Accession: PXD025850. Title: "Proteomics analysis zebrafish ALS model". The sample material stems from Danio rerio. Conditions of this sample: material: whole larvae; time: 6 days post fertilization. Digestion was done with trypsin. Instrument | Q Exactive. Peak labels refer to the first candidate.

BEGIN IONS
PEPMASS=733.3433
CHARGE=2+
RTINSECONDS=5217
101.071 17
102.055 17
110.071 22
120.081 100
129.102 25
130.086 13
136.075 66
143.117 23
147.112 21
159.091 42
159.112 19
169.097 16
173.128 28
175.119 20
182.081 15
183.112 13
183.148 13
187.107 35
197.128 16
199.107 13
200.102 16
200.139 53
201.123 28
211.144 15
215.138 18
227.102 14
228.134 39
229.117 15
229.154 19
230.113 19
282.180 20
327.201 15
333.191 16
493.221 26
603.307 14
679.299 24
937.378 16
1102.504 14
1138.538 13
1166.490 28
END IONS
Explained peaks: 147.112 = y1 +K, 333.191 = y2 +W, 493.221 = y3 +C(cam), 679.299 = y4 +W, 937.378 = y6 +EE, 1166.490 = y8 +TQ, 187.107 = b2 +VS, 129.102 = y1-H2O, 130.086 = y1-NH3, 169.097 = b2-H2O, 282.180 = b3-H2O, 159.112 = a2, 101.071 = Q immonium, 102.055 = E immonium, 159.091 = W immonium
Potential peptides:
* VSITQEEWC(cam)WK, 0.99
Modified residues: carbamidomethylation on C9; Chemical formula: C66H96N16O20S; Mass error: +0.9 ppm; Backbone bonds with an ion: 7 of 10; Source protein: BOS complex subunit NOMO1 (nomo, X1WEJ6); Protein positions: 549-559; Observed mass: 1464.672 Da; Residues whose order the peaks leave open: V1-S2, T4-Q5